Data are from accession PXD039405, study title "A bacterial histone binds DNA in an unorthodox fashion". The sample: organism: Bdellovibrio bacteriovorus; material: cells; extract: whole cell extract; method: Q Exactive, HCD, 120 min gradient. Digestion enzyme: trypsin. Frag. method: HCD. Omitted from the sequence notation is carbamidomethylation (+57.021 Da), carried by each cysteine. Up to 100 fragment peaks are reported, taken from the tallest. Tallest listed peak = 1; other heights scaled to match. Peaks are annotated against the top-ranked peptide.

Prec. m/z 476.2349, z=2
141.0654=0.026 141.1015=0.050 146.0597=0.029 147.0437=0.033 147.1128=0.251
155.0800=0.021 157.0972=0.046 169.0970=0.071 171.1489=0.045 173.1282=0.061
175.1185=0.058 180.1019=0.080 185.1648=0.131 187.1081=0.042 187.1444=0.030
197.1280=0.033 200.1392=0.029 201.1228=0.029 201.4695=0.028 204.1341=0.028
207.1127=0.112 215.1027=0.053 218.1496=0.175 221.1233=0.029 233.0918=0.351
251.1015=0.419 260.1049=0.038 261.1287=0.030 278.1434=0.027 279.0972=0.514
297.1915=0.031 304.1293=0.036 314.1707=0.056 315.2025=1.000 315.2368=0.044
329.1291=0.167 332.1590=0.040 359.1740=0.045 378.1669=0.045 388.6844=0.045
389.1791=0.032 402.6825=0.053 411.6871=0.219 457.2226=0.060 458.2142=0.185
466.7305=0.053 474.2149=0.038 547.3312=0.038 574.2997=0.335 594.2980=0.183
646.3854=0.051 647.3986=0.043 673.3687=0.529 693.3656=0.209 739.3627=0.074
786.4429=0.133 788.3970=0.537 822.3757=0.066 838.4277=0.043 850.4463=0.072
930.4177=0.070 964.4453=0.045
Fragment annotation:
y1 +K 147.11
y2 +A 218.15
y3 +P 315.20
y5 +VC 574.30
y6 +V 673.37
y7 +D 788.40
b2 +YD 279.10
b3 +V 378.17
y2-H2O 200.14
y2-NH3 201.12
y3-H2O 297.19
y4-H2O 457.22
a2 251.10
internal PA-CO 141.10
internal PA 169.10
internal DV-CO 187.11
internal DV 215.10
internal VC 260.10
internal DVV 314.17
internal CPA 329.13
internal VVC 359.17
Shortlist:
1) YDVVCPAK (confidence 99%)
Theoretical neutral mass: 950.4532 Da | Intensity explained: 60% | Cleavages seen: 6 of 7 | Protein: Proline iminopeptidase (B9G79_02100, A0A1Z3N4P4) | Protein positions: 265-272 | Order taken from the database: V4-C5